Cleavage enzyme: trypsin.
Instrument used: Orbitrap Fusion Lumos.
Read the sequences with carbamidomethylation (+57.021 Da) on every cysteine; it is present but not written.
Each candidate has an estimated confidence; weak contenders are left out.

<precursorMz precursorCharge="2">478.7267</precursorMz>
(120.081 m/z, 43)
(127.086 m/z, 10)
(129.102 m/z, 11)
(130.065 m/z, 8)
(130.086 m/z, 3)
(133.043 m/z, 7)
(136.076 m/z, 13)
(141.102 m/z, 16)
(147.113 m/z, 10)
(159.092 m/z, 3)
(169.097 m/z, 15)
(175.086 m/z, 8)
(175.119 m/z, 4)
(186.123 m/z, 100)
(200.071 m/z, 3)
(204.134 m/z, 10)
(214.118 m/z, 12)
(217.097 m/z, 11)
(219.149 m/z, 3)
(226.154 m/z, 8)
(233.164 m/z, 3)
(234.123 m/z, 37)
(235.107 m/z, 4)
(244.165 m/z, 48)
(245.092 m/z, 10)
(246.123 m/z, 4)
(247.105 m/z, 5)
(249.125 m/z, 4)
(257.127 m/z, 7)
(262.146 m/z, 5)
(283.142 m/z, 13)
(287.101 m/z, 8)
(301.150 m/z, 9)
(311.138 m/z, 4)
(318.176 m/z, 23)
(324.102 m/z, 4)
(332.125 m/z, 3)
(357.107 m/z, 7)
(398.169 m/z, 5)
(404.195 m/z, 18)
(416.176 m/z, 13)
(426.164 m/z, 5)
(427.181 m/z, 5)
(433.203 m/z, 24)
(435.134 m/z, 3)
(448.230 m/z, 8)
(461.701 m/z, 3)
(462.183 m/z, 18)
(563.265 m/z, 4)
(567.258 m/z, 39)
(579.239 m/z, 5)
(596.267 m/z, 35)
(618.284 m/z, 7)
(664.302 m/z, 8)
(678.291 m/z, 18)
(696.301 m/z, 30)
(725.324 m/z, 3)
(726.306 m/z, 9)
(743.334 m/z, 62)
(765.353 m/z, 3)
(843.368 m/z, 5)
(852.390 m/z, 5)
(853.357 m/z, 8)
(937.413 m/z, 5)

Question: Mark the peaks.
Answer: 147.113: y1 +K; 204.134: y2 +G; 318.176: y3 +N; 433.203: y4 +D; 596.267: y5 +Y; 743.334: y6 +F; 214.118: b2 +NV; 129.102: y1-H2O; 130.086: y1-NH3; 301.150: y3-NH3; 416.176: y4-NH3; 579.239: y5-NH3; 725.324: y6-H2O; 726.306: y6-NH3; 186.123: a2; 283.142: internal FY-CO; 311.138: internal FY; 426.164: internal FYD; 120.081: imm(F); 136.076: imm(Y)

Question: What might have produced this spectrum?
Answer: NVFYDNGK
Chance of being right: 0.99
Other candidates: none

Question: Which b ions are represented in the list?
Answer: b2.